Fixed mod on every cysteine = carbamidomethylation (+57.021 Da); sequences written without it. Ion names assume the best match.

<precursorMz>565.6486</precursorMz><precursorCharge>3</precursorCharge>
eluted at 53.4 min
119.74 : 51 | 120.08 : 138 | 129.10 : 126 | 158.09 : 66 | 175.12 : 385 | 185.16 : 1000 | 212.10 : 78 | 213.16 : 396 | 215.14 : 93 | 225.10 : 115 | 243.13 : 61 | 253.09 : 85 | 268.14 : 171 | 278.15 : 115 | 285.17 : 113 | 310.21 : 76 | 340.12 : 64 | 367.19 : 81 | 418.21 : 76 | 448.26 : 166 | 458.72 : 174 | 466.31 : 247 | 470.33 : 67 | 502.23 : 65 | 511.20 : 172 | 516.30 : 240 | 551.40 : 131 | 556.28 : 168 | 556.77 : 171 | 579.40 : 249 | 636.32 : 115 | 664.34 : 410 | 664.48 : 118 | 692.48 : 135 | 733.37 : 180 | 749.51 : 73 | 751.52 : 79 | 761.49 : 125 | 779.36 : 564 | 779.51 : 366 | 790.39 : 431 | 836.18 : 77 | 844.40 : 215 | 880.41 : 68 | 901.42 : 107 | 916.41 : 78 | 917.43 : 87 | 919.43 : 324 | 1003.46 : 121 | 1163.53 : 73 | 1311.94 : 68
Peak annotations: y1 175.12; y3 418.21; y5 664.34; y6 779.36; y7 916.41; y7(2+) 458.72; y8 1003.46; y8(2+) 502.23; b4 466.31; b5 579.40; b6 692.48; b7 779.51; b9(2+) 516.30; y1-NH3 158.09; b7-H2O 761.49; a5 551.40; a6 664.48; a7 751.52; int PVL 310.21; int SHD 340.12; imm. F 120.08
Rank 1: RPVLILSHDVFNER - near certain, 99%
Calculated mass: 1693.9264 Da
Error: -1.4 ppm
Bond coverage: 8 of 13
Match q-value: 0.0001
Source protein: mRNA interferase (NITMOv2_0790, A0A0K2G8G0)
Residues: 26-39
Taxon: Nitrospira moscoviensis
Precursor neutral mass: 1693.924 Da
Probable second peptide in the scan: VLEGPGMGLMK (2+), giving b2 213.16; y2 278.15; y4 448.26; y6 636.32; y7 733.37; y8 790.39; y9 919.43

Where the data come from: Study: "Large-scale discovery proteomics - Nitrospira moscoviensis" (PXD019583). The biological source of the sample is Nitrospira moscoviensis. Sample details: run type: fraction series; strain: M-1; genome: NZ_CP011801.1; material: cells; medium: NOB mineral salts medium with nitrite; setting: membrane bioreactor, steady state; extract: soluble protein fraction, high pH reversed-phase fractionated; fraction: high pH fraction 7. The protein sample was treated with trypsin for digestion. Measured on Q Exactive.